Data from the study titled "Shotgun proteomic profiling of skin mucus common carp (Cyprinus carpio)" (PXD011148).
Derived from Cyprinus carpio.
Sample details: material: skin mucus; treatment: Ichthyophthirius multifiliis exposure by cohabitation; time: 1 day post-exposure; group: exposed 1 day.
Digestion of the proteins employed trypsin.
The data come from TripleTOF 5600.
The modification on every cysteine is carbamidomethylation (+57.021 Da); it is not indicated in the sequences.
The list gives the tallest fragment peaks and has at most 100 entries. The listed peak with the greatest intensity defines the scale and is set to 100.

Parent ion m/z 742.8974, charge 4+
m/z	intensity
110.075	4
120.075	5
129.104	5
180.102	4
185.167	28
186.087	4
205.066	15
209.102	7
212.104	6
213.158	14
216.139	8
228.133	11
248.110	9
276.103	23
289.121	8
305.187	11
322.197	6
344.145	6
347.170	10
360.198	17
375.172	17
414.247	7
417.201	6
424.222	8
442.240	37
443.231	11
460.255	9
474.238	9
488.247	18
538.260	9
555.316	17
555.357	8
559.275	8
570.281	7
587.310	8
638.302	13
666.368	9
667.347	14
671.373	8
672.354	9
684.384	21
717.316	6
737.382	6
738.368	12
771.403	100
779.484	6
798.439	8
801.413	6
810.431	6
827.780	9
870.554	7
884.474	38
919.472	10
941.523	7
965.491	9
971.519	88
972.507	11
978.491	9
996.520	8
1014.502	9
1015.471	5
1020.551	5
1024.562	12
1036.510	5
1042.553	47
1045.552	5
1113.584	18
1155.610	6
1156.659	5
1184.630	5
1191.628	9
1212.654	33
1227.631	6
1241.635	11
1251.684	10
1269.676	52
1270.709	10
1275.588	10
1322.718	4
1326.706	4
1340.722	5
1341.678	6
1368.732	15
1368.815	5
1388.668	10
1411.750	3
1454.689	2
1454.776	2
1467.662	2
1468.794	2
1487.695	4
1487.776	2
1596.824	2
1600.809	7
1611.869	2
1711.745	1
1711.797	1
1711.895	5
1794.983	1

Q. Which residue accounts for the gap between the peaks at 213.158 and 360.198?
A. Gap of 147.040 observed, consistent with residue mass 147.035 for methionine (M) with oxidation.

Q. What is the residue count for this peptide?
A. It has 30 residues.

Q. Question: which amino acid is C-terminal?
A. It is lysine (K).

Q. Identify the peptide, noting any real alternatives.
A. VIM[Oxidation]GAVGDAVSKIDDLVGGLASLSELHASK - secure, 99%

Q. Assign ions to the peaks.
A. 771.403: y7, 971.519: y9, 1269.676: y13, 1042.553: y10, 884.474: y8, 442.240: y4, 1212.654: y12, 185.167: a2, 276.103: internal M[Oxidation]GA, 488.247: b5, 375.172: internal M[Oxidation]GAV, 555.316: y5, 360.198: b3, 1368.732: y14, 213.158: b2, 667.347: y6-NH3, 1024.562: y10-H2O, 228.133: internal GAV, 305.187: y3, 919.472: y28+++, 1251.684: y13-H2O, 460.255: a5, 666.368: y6-H2O, 1191.628: y24++, 827.780: y25+++, 424.222: y4-H2O, 209.102: internal HA, 1600.809: b16, 344.145: internal IDD, 417.201: internal SLSE, 1020.551: y20++, 1711.895: y17, 1411.750: b29++

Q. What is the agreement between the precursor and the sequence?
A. The computed m/z is 742.8969; the error is therefore +0.6 ppm.